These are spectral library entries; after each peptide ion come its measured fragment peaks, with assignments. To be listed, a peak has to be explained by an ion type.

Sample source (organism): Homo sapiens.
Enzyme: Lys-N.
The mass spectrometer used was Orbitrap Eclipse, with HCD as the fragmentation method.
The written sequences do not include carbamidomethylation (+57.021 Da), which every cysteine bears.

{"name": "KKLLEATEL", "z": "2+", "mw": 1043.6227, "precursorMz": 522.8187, "peaks": {"132.102": [77, "y1"], "145.097": [8, "int AT-CO"], "155.081": [9, "int AT-H2O"], "173.092": [11, "int AT"], "203.103": [13, "int TE-CO"], "231.098": [31, "int TE"], "243.133": [100, "y2-H2O"], "257.197": [13, "b2"], "261.144": [7, "y2"], "284.125": [13, "int EAT-H2O"], "302.135": [9, "int EAT"], "362.191": [9, "y3"], "370.283": [12, "b3"], "383.744": [9, "b7-H2O(2+)"], "392.747": [9, "b7(2+)"], "448.264": [13, "b8-H2O(2+)"], "457.272": [12, "b8(2+)"], "483.364": [14, "b4"], "594.397": [9, "b5-H2O"], "612.408": [29, "b5"], "683.448": [37, "b6"], "766.480": [33, "b7-H2O"], "784.492": [51, "b7"], "895.528": [15, "b8-H2O"], "913.534": [58, "b8"]}}
How sure: 99%

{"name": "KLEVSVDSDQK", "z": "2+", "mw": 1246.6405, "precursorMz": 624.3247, "peaks": {"129.102": [100, "y1-H2O"], "147.112": [9, "y1"], "242.184": [8, "b2"], "258.144": [17, "y2-NH3"], "275.172": [12, "y2"], "470.298": [8, "b4"], "477.223": [11, "y4"], "592.259": [8, "y5"], "771.419": [7, "b7"], "778.356": [32, "y7"], "877.424": [24, "y8"], "973.503": [12, "b9"], "1006.476": [30, "y9"], "1119.553": [25, "y10"]}}
How sure: 99%

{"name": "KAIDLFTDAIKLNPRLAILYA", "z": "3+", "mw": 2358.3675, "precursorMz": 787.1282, "peaks": {"120.081": [21, "Imm-F"], "136.075": [100, "Imm-Y"], "253.117": [42, "y2"], "428.251": [15, "b4"], "541.333": [17, "b5"], "665.399": [19, "b12(2+)"], "688.405": [15, "b6"], "904.484": [26, "b8"], "916.558": [25, "y8"], "941.054": [27, "b17(2+)"], "975.509": [29, "b9"], "997.589": [43, "b18(2+)"], "998.091": [61, "b18(2+) iso1"], "1024.086": [12, "y18(2+)"], "1030.603": [31, "y9"], "1054.144": [46, "b19(2+)"], "1080.622": [17, "y19(2+)"], "1088.599": [25, "b10"], "1143.693": [36, "y10"], "1271.787": [23, "y11"]}}
How sure: 99%

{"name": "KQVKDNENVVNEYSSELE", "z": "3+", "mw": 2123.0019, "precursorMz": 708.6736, "peaks": {"120.081": [13, "b2-H2O(2+)"], "130.050": [25, "y1-H2O"], "136.075": [66, "Imm-Y"], "148.060": [84, "y1"], "244.092": [19, "int NE"], "261.143": [75, "y2"], "343.158": [11, "int ENV"], "407.153": [12, "int NEY"], "519.764": [15, "b9-NH3(2+)"], "528.277": [19, "b9(2+)"], "577.808": [20, "b10(2+)"], "634.831": [30, "b11(2+)"], "690.837": [15, "b12-NH3(2+)"], "699.352": [100, "b12(2+)"], "780.889": [12, "b13(2+)"], "781.385": [16, "b13(2+) iso1"], "815.398": [18, "b14-H2O(2+)"], "815.888": [10, "b14-NH3(2+)"], "824.392": [18, "b14(2+)"], "858.916": [15, "b15-H2O(2+)"], "867.912": [12, "b15(2+)"], "923.437": [15, "b16-H2O(2+)"], "923.918": [14, "b16-NH3(2+)"], "932.438": [12, "b16(2+)"], "1055.544": [21, "b9"], "1154.611": [36, "b10"], "1397.707": [11, "b12"]}}
How sure: 99%